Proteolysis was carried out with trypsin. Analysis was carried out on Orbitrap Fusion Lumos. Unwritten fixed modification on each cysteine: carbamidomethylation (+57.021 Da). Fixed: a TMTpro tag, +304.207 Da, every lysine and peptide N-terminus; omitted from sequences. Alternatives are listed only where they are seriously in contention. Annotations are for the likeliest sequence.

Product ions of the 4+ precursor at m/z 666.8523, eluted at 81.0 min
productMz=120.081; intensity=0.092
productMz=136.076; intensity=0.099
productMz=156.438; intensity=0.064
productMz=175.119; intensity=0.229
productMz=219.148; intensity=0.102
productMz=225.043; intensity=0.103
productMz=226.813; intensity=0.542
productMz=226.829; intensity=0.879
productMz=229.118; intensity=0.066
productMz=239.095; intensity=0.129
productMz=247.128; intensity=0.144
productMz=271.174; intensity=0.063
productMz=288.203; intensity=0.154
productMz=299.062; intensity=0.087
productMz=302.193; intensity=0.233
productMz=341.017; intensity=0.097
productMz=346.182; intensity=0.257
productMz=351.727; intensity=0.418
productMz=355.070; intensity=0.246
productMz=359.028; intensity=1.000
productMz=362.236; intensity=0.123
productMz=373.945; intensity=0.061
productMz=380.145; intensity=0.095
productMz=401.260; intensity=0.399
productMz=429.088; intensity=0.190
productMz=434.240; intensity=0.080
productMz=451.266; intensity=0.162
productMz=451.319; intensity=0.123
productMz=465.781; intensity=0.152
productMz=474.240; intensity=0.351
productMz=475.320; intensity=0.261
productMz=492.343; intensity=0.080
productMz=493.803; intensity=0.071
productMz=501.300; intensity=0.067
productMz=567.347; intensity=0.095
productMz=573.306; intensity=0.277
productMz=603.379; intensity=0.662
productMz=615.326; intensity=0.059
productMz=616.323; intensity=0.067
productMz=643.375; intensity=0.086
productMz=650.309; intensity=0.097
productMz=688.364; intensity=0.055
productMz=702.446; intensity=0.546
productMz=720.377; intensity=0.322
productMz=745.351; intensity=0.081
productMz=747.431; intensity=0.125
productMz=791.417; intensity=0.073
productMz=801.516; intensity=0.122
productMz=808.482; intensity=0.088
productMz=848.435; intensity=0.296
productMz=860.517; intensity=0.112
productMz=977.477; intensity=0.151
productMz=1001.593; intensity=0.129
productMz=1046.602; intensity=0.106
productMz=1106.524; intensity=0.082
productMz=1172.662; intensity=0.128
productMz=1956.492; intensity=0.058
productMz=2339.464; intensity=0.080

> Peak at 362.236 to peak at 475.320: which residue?
The residue matching the gap of 113.084 is leucine or isoleucine (L/I), residue mass 113.084.

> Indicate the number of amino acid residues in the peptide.
The peptide has 23 residues.

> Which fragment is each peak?
120.081 = immonium F; 175.119 = y1; 346.182 = y3; 362.236 = b1; 474.240 = y4; 475.320 = b2; 573.306 = y5; 603.379 = b3; 702.446 = b4; 720.377 = y6; 791.417 = y7; 801.516 = b5; 848.435 = y8; 977.477 = y9; 1001.593 = b7; 1106.524 = y10

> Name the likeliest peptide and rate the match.
GIQVVEAINGATTEEGAFVQGNR - 0.99

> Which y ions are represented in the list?
y1, y3, y4, y5, y6, y7, y8, y9 and y10.

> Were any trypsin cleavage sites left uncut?
Zero missed sites.

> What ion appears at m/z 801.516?
m/z 801.516, ion b5, the first 5 residues (GIQVV), charge 1+.

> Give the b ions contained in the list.
b1, b2, b3, b4, b5 and b7.